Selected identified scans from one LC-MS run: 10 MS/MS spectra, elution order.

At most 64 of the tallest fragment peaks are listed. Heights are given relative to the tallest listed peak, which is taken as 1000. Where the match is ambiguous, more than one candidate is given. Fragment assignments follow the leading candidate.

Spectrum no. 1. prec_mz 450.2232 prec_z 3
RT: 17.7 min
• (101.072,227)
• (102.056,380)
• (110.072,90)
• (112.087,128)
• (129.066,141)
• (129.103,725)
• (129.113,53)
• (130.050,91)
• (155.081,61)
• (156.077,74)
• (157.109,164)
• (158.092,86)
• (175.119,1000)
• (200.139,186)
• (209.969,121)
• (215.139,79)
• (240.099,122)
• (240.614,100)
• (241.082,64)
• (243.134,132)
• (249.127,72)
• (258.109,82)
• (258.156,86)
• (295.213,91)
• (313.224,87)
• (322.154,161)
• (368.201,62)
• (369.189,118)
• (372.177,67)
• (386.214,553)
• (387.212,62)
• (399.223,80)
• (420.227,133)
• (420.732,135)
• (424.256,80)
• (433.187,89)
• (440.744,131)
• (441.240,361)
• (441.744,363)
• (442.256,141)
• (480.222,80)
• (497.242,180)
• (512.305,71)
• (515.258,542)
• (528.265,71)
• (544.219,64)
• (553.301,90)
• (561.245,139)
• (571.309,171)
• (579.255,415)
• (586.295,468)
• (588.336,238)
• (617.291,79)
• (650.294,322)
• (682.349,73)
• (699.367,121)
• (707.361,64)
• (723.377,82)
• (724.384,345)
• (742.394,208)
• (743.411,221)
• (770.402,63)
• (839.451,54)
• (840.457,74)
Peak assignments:
| m/z | ion |
|---|---|
| 175.12 | y1 |
| 322.15 | y2 |
| 579.26 | y4 |
| 650.29 | y5 |
| 200.14 | b2 |
| 313.22 | b3 |
| 571.31 | b5 |
| 699.37 | b6 |
| 770.40 | b7 |
| 157.11 | y1-H2O |
| 158.09 | y1-NH3 |
| 258.16 | y2-CH4SO |
| 386.21 | y3-CH4SO |
| 433.19 | y3-NH3 |
| 515.26 | y4-CH4SO |
| 561.25 | y4-H2O |
| 586.30 | y5-CH4SO |
| 295.21 | b3-H2O |
| 424.26 | b4-H2O |
| 553.30 | b5-H2O |
| 372.18 | int(LEE) |
| 101.07 | immonium Q |
| 102.06 | immonium E |
| 112.09 | immonium R-NH3 |
| 129.11 | immonium R |
Candidate: AKLEEQAEQM(+15.99)R (confidence 0.99)
Precursor error: +1.9 ppm
Order not fixed by the main ion series: A1-K2, E8-Q9

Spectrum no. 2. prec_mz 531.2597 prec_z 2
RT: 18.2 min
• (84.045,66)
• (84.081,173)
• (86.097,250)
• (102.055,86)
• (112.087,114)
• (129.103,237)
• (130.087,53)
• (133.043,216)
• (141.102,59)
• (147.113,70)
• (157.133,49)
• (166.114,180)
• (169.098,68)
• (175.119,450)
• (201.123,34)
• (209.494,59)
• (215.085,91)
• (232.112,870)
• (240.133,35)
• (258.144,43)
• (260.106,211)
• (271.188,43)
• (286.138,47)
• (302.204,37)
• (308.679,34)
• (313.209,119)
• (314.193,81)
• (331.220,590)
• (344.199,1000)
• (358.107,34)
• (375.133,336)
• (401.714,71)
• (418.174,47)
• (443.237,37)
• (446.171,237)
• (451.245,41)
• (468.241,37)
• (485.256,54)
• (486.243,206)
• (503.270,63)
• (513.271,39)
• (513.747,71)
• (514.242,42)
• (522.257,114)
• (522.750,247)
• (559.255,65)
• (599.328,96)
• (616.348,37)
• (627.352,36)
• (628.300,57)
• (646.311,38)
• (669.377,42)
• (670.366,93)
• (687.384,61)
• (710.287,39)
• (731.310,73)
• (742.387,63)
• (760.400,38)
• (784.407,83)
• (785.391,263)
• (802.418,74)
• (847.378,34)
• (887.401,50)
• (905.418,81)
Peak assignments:
| m/z | ion |
|---|---|
| 175.12 | y1 |
| 331.22 | y2 |
| 503.27 | y4 |
| 616.35 | y5 |
| 308.68 | y5 2+ |
| 687.38 | y6 |
| 344.20 | y6 2+ |
| 802.42 | y7 |
| 401.71 | y7 2+ |
| 451.25 | y8 2+ |
| 260.11 | b2 |
| 375.13 | b3 |
| 446.17 | b4 |
| 559.26 | b5 |
| 731.31 | b7 |
| 887.40 | b8 |
| 313.21 | y2-H2O |
| 314.19 | y2-NH3 |
| 485.26 | y4-H2O |
| 486.24 | y4-NH3 |
| 599.33 | y5-NH3 |
| 669.38 | y6-H2O |
| 670.37 | y6-NH3 |
| 784.41 | y7-H2O |
| 785.39 | y7-NH3 |
| 133.04 | a1 |
| 232.11 | a2 |
| 418.17 | a4 |
| 522.26 | parent-H2O 2+ |
| 522.75 | parent-NH3 2+ |
| 286.14 | int(VDA) |
| 86.10 | immonium L/I |
| 112.09 | immonium R-NH3 |
Candidate: C(+57.02)VDALGDRR (confidence 0.90)
Precursor error: -3.3 ppm
Order not fixed by the main ion series: G6-D7

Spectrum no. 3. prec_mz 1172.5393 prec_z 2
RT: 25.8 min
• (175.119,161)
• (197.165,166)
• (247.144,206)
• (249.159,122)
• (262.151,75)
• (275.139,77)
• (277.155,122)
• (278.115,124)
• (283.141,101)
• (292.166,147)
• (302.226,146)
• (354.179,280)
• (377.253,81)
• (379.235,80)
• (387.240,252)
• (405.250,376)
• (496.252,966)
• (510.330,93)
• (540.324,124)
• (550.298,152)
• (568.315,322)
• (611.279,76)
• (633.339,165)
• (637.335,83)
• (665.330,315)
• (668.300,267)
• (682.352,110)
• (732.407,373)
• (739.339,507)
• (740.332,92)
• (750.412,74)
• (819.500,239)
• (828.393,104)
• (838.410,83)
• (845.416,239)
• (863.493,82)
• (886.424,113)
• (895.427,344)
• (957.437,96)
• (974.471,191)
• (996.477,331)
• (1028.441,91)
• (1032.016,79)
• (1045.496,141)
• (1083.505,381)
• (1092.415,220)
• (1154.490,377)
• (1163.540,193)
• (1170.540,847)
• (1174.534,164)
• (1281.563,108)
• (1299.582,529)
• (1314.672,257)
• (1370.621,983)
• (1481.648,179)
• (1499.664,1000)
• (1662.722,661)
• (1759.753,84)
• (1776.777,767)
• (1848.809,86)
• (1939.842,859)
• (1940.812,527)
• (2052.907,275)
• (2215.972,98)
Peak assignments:
| m/z | ion |
|---|---|
| 175.12 | y1 |
| 262.15 | y2 |
| 496.25 | y4 |
| 611.28 | y5 |
| 668.30 | y6 |
| 739.34 | y7 |
| 838.41 | y8 |
| 895.43 | y9 |
| 996.48 | y10 |
| 1083.51 | y11 |
| 1170.54 | y12 |
| 1299.58 | y13 |
| 1370.62 | y14 |
| 1499.66 | y15 |
| 1662.72 | y16 |
| 1776.78 | y17 |
| 1939.84 | y18 |
| 2052.91 | y19 |
| 2215.97 | y20 |
| 292.17 | b2 |
| 405.25 | b3 |
| 568.32 | b4 |
| 682.35 | b5 |
| 845.42 | b6 |
| 974.47 | b7 |
| 1045.50 | b8 |
| 1174.53 | b9 |
| 1848.81 | b17 |
| 1281.56 | y13-H2O |
| 1481.65 | y15-H2O |
| 1759.75 | y17-NH3 |
| 275.14 | b2-NH3 |
| 387.24 | b3-H2O |
| 550.30 | b4-H2O |
| 665.33 | b5-NH3 |
| 828.39 | b6-NH3 |
| 957.44 | b7-NH3 |
| 377.25 | a3 |
| 1163.54 | parent-H2O 2+ |
| 249.16 | int(YI-CO) |
| 277.16 | int(YI) |
| 278.12 | int(YN) |
Candidate: KYIYNYEAESSTGVAGDSFSR (confidence 0.99)
Precursor error: -0.6 ppm
Order not fixed by the main ion series: S18-F19

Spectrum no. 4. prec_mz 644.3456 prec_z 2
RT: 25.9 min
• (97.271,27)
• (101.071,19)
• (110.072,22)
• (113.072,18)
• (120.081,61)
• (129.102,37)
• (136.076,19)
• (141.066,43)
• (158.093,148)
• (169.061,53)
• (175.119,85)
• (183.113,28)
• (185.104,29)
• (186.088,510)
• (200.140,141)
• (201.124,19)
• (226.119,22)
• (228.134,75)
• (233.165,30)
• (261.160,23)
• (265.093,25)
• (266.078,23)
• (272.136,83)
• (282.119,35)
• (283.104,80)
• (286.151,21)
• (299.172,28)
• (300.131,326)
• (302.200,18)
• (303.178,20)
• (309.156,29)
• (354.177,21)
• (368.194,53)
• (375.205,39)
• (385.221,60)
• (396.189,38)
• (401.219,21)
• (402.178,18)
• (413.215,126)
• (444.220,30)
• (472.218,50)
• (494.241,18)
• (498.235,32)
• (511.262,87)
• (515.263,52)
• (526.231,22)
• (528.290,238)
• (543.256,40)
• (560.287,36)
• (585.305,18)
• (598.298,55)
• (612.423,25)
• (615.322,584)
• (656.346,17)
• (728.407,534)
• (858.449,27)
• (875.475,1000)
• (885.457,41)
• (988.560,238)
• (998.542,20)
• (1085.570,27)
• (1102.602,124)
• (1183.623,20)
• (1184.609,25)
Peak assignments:
| m/z | ion |
|---|---|
| 175.12 | y1 |
| 303.18 | y2 |
| 528.29 | y4 |
| 615.32 | y5 |
| 728.41 | y6 |
| 875.48 | y7 |
| 988.56 | y8 |
| 1102.60 | y9 |
| 186.09 | b2 |
| 300.13 | b3 |
| 413.22 | b4 |
| 560.29 | b5 |
| 286.15 | y2-NH3 |
| 511.26 | y4-NH3 |
| 598.30 | y5-NH3 |
| 858.45 | y7-NH3 |
| 1085.57 | y9-NH3 |
| 169.06 | b2-NH3 |
| 282.12 | b3-H2O |
| 283.10 | b3-NH3 |
| 396.19 | b4-NH3 |
| 543.26 | b5-NH3 |
| 656.35 | b6-NH3 |
| 158.09 | a2 |
| 272.14 | a3 |
| 385.22 | a4 |
| 183.11 | int(IS-H2O) |
| 200.14 | int(NI-CO) |
| 201.12 | int(IS) |
| 226.12 | int(PQ) |
| 228.13 | int(NI) |
| 233.17 | int(IF-CO) |
| 261.16 | int(IF) |
| 299.17 | int(ANI) |
| 354.18 | int(PQQ) |
| 375.21 | int(NIF) |
| 101.07 | immonium Q |
| 120.08 | immonium F |
Candidate: NANIFISPQQR (confidence 0.99)
Precursor error: +2.7 ppm
Order not fixed by the main ion series: N1-A2, P8-Q9

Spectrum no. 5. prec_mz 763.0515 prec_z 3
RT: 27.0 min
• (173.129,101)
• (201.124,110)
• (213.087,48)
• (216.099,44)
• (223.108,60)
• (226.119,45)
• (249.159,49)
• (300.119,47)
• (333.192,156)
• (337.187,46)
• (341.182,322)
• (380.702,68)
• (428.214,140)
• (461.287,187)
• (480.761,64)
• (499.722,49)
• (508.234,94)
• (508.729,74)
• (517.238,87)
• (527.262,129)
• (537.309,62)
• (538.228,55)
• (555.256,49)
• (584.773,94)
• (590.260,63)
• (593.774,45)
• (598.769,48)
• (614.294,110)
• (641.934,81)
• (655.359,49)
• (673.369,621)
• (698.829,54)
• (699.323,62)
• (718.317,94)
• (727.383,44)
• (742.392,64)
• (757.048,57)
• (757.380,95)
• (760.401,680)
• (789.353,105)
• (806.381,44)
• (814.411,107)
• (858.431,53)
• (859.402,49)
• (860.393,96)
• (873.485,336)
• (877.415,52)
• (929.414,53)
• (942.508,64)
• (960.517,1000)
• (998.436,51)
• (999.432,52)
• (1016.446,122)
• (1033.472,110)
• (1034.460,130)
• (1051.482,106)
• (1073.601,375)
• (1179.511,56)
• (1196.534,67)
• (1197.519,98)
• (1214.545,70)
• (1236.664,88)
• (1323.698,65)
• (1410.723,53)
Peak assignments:
| m/z | ion |
|---|---|
| 333.19 | y2 |
| 461.29 | y3 |
| 673.37 | y5 |
| 337.19 | y5 2+ |
| 760.40 | y6 |
| 380.70 | y6 2+ |
| 873.49 | y7 |
| 960.52 | y8 |
| 480.76 | y8 2+ |
| 1073.60 | y9 |
| 537.31 | y9 2+ |
| 1236.66 | y10 |
| 1323.70 | y11 |
| 1410.72 | y12 |
| 858.43 | y15 2+ |
| 216.10 | b2 |
| 806.38 | b7 |
| 877.42 | b8 |
| 1051.48 | b10 |
| 1214.55 | b11 |
| 655.36 | y5-H2O |
| 742.39 | y6-H2O |
| 942.51 | y8-H2O |
| 555.26 | b5-NH3 |
| 718.32 | b6-NH3 |
| 789.35 | b7-NH3 |
| 859.40 | b8-H2O |
| 860.39 | b8-NH3 |
| 1033.47 | b10-H2O |
| 1034.46 | b10-NH3 |
| 517.24 | b10-H2O 2+ |
| 1196.53 | b11-H2O |
| 1197.52 | b11-NH3 |
| 598.77 | b11-H2O 2+ |
| 698.83 | b13-H2O 2+ |
| 699.32 | b13-NH3 2+ |
| 757.05 | parent-H2O 3+ |
| 757.38 | parent-NH3 3+ |
| 173.13 | int(LS-CO) |
| 201.12 | int(LS) |
| 213.09 | int(PD) |
| 300.12 | int(SPD) |
| 341.18 | int(PDK) |
| 428.21 | int(SPDK) |
| 527.26 | int(PDKW) |
Candidate: QSNNKYAASSYLSLSPDKWK (confidence 0.99)
Precursor error: +2.0 ppm
Order not fixed by the main ion series: Q1-S2, N3-K5, Y6-A7, P16-D17, W19-K20

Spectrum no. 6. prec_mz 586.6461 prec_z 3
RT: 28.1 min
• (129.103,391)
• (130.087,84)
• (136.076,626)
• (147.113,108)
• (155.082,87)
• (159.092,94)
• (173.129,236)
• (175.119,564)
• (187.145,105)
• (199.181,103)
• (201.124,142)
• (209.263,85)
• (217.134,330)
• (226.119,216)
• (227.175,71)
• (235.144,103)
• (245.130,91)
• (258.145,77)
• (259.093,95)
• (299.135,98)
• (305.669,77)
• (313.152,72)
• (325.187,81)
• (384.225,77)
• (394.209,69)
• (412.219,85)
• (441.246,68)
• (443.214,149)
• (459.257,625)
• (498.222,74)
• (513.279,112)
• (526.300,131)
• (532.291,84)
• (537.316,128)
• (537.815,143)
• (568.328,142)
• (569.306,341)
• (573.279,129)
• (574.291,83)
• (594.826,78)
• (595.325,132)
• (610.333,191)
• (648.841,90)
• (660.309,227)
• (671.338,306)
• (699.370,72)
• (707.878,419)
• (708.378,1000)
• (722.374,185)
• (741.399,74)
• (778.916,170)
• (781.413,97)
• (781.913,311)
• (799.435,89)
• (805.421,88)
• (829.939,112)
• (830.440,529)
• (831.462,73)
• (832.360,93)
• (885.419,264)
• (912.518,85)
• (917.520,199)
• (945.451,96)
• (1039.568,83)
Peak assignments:
| m/z | ion |
|---|---|
| 147.11 | y1 |
| 459.26 | y4 |
| 574.29 | y5 |
| 671.34 | y6 |
| 799.44 | y7 |
| 912.52 | y8 |
| 532.29 | y15 3+ |
| 129.10 | y1-H2O |
| 130.09 | y1-NH3 |
| 258.15 | y2-NH3 |
| 441.25 | y4-H2O |
| 226.12 | int(PGA) |
| 313.15 | int(PSQ) |
| 325.19 | int(PGAV) |
| 136.08 | immonium Y |
| 159.09 | immonium W |
Candidate: YPGAVATWLKPDPSQK (confidence 0.90)
Precursor error: +0.9 ppm
Order not fixed by the main ion series: P2-W8, P13-Q15

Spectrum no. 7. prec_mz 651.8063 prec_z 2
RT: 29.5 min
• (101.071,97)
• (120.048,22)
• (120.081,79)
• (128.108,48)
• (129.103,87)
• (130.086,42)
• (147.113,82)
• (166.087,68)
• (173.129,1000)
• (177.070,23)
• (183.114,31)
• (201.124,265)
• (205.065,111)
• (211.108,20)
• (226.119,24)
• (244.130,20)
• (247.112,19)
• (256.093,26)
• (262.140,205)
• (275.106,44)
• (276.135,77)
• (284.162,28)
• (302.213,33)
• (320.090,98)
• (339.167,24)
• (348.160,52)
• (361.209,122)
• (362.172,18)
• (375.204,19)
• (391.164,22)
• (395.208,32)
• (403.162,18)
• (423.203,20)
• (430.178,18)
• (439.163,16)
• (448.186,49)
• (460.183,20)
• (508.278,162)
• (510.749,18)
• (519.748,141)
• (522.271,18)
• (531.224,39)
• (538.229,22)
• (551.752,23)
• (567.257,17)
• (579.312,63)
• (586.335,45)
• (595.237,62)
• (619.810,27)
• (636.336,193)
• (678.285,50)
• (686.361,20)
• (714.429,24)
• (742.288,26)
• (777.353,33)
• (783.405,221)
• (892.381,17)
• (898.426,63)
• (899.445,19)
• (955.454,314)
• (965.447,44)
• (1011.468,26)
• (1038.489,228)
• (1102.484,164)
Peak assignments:
| m/z | ion |
|---|---|
| 147.11 | y1 |
| 262.14 | y2 |
| 361.21 | y3 |
| 508.28 | y4 |
| 579.31 | y5 |
| 636.34 | y6 |
| 783.41 | y7 |
| 898.43 | y8 |
| 955.45 | y9 |
| 1102.48 | y10 |
| 551.75 | y10 2+ |
| 201.12 | b2 |
| 348.16 | b3 |
| 129.10 | y1-H2O |
| 130.09 | y1-NH3 |
| 244.13 | y2-H2O |
| 1038.49 | y10-CH4SO |
| 519.75 | y10-CH4SO 2+ |
| 183.11 | b2-H2O |
| 284.16 | b3-CH4SO |
| 173.13 | a2 |
| 619.81 | parent-CH4SO 2+ |
| 177.07 | int(M(+15.99)G-CO) |
| 205.07 | int(M(+15.99)G) |
| 247.11 | int(VM(+15.99)) |
| 276.14 | int(FGA) |
| 320.09 | int(M(+15.99)GD) |
| 362.17 | int(FVD) |
| 375.20 | int(GAFV) |
| 391.16 | int(DFGA) |
| 423.20 | int(FGAF) |
| 120.08 | immonium F |
Candidate: TVM(+15.99)GDFGAFVDK (confidence 0.99)
Precursor error: +1.4 ppm
Order not fixed by the main ion series: T1-V2

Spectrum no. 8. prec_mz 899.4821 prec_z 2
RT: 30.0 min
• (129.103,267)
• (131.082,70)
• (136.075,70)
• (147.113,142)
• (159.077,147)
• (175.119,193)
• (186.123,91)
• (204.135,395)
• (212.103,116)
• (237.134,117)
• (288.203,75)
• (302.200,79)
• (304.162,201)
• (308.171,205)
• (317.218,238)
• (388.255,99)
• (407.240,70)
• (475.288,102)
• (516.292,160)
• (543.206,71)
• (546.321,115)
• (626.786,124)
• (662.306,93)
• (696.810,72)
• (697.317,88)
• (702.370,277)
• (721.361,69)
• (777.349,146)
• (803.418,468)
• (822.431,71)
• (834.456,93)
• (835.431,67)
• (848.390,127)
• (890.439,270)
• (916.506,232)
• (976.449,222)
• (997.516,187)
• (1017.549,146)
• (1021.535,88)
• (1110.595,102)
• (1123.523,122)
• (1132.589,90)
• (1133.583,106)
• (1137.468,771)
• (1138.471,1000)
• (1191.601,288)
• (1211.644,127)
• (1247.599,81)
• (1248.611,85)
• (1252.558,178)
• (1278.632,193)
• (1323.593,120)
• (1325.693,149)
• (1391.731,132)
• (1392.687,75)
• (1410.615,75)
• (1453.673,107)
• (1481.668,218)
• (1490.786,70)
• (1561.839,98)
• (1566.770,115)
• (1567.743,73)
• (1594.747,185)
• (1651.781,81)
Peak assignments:
| m/z | ion |
|---|---|
| 175.12 | y1 |
| 288.20 | y2 |
| 1191.60 | y11 |
| 1278.63 | y12 |
| 1490.79 | y14 |
| 237.13 | b2 |
| 308.17 | b3 |
| 407.24 | b4 |
| 803.42 | b16-H2O 2+ |
Candidate: VHAVLSPAGTEATFELR (confidence 0.99)
Precursor error: +4.2 ppm
Order not fixed by the main ion series: V1-H2, P7-E15

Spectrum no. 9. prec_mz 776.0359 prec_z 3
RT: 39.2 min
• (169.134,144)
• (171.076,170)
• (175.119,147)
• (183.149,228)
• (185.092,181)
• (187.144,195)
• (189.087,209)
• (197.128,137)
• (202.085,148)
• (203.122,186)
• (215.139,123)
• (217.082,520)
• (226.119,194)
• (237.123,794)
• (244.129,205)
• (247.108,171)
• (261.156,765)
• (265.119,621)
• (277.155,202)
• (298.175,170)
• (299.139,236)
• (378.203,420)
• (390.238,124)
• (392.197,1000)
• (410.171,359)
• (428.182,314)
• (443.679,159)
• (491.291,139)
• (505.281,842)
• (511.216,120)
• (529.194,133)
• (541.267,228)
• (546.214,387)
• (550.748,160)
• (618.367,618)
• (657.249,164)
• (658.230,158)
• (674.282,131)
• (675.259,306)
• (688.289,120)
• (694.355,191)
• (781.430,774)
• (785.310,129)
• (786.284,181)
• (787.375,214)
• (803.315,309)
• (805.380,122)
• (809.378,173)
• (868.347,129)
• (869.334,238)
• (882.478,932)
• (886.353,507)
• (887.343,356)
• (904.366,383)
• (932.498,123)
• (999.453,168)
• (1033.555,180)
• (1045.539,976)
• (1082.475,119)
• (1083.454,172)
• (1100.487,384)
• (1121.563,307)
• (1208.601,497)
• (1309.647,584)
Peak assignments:
| m/z | ion |
|---|---|
| 261.16 | y2 |
| 392.20 | y3 |
| 505.28 | y4 |
| 618.37 | y5 |
| 781.43 | y6 |
| 882.48 | y7 |
| 1045.54 | y8 |
| 1208.60 | y9 |
| 1309.65 | y10 |
| 217.08 | b2 |
| 546.21 | b5 |
| 675.26 | b6 |
| 803.32 | b7 |
| 904.37 | b8 |
| 244.13 | y2-NH3 |
| 529.19 | b5-NH3 |
| 657.25 | b6-H2O |
| 658.23 | b6-NH3 |
| 785.31 | b7-H2O |
| 786.28 | b7-NH3 |
| 886.35 | b8-H2O |
| 887.34 | b8-NH3 |
| 1100.49 | b10-H2O |
| 189.09 | a2 |
| 187.14 | int(TI-CO) |
| 197.13 | int(TI-H2O) |
| 202.09 | int(SN) |
| 215.14 | int(TI) |
| 237.12 | int(TY-CO) |
| 247.11 | int(TY-H2O) |
| 265.12 | int(TY) |
| 277.16 | int(YL) |
| 378.20 | int(ITY) |
| 390.24 | int(YLI) |
| 410.17 | int(TYY-H2O) |
| 428.18 | int(TYY) |
| 541.27 | int(ITYY) |
Candidate: TDSNQEQTITYYTYLIMNK (confidence 0.99)
Precursor error: +1.0 ppm
Order not fixed by the main ion series: T1-D2, S3-Q5, N18-K19

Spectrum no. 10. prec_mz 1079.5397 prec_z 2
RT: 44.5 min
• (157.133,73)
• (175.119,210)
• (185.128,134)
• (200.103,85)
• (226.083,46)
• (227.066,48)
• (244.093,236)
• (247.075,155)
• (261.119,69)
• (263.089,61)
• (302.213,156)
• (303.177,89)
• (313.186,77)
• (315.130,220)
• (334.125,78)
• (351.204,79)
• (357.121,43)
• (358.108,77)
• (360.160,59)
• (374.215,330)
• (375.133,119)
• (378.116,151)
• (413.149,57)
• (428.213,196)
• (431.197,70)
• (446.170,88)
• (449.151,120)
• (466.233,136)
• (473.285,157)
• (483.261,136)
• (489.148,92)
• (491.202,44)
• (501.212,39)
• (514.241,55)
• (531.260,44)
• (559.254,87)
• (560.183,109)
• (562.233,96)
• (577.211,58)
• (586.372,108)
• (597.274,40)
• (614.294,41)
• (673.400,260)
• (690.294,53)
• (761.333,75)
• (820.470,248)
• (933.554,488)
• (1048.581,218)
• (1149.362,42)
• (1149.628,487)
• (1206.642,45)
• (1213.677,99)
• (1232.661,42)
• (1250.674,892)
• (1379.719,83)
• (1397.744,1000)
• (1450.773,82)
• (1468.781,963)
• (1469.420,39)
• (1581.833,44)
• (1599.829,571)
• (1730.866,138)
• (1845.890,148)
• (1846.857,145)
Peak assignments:
| m/z | ion |
|---|---|
| 175.12 | y1 |
| 303.18 | y2 |
| 374.22 | y3 |
| 473.29 | y4 |
| 586.37 | y5 |
| 673.40 | y6 |
| 820.47 | y7 |
| 933.55 | y8 |
| 1048.58 | y9 |
| 1149.63 | y10 |
| 1250.67 | y11 |
| 1397.74 | y12 |
| 1468.78 | y13 |
| 1599.83 | y14 |
| 1730.87 | y15 |
| 1845.89 | y16 |
| 185.13 | b2 |
| 313.19 | b3 |
| 428.21 | b4 |
| 559.25 | b5 |
| 690.29 | b6 |
| 761.33 | b7 |
| 1232.66 | y11-H2O |
| 1379.72 | y12-H2O |
| 1450.77 | y13-H2O |
| 157.13 | a2 |
| 531.26 | a5 |
| 200.10 | int(AQ) |
| 244.09 | int(QD) |
| 247.08 | int(DM) |
| 263.09 | int(MM) |
| 315.13 | int(AQD) |
| 334.13 | int(MMA) |
| 375.13 | int(QDM) |
| 378.12 | int(DMM) |
| 446.17 | int(AQDM) |
| 449.15 | int(DMMA) |
Candidate: LAQDMMAFTTDLFSLVAQR (confidence 0.99)
Precursor error: +2.3 ppm
Order not fixed by the main ion series: L1-A2

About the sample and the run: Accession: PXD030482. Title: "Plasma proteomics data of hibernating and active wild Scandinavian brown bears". Taxon: Ursus arctos arctos. Plasma proteomics of wild subadult Scandinavian brown bears sampled during hibernation (winter) and in the active state (summer). Paired winter and summer samples from the same bears allow identification of proteins linked to hibernation physiology. Sample details: material: blood plasma (EDTA); extract: 50K MWCO filter permeate. The peptides come from proteins digested with trypsin. Recorded with HCD fragmentation (instrument: Q Exactive HF).